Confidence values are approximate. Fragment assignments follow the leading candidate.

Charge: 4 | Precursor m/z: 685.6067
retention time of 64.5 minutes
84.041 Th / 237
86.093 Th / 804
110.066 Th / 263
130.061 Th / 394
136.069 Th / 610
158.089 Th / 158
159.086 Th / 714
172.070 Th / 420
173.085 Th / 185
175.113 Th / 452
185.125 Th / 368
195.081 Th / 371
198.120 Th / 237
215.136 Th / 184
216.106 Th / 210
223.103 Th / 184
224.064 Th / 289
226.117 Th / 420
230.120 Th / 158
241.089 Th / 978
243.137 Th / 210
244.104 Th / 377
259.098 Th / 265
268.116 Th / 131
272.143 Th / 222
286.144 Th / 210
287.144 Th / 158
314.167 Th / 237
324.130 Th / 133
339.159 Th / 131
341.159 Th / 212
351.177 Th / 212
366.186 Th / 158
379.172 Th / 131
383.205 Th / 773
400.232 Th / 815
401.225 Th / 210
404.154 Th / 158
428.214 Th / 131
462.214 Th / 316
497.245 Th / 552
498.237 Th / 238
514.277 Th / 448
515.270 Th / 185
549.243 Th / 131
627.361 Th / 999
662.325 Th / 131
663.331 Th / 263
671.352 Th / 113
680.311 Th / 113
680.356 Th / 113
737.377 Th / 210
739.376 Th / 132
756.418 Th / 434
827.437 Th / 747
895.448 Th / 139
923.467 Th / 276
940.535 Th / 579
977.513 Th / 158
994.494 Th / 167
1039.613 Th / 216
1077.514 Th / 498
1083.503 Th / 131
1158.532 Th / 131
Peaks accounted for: 158.089 [y1-NH3] | 172.070 [b2] | 175.113 [y1] | 226.117 [int. PQ] | 241.089 [b3-H2O] | 243.137 [int. EI] | 259.098 [b3] | 286.144 [y2-NH3] | 314.167 [int. LAE] | 379.172 [int. PSGH] | 383.205 [y3-NH3] | 400.232 [y3] | 404.154 [b4-H2O] | 428.214 [int. AEIN] | 497.245 [y4-NH3] | 514.277 [y4] | 627.361 [y5] | 739.376 [y6-NH3] | 756.418 [y6] | 827.437 [y7] | 923.467 [y8-NH3] | 940.535 [y8] | 1039.613 [y9] | 1083.503 [b11-H2O] | 1158.532 [b12]
Best candidate: NGSYPSGHTSIGWATALVLAEINPQR
Conf.: high
Modifications: none
Monoisotopic mass: 2738.3776 Da
Precursor mass error: +7.3 ppm
Intensity explained: 50%
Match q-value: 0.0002
Measured neutral mass: 2738.398 Da
Order not fixed by the main ion series: N1-G2, Y4-G12, W13-L17, P24-Q25

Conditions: Phosphopeptide enrichment by HAMMOC (hydroxy acid-modified metal oxide chromatography) followed by LC-MS/MS; some runs analyse a precipitate fraction. Protease for the digest: trypsin.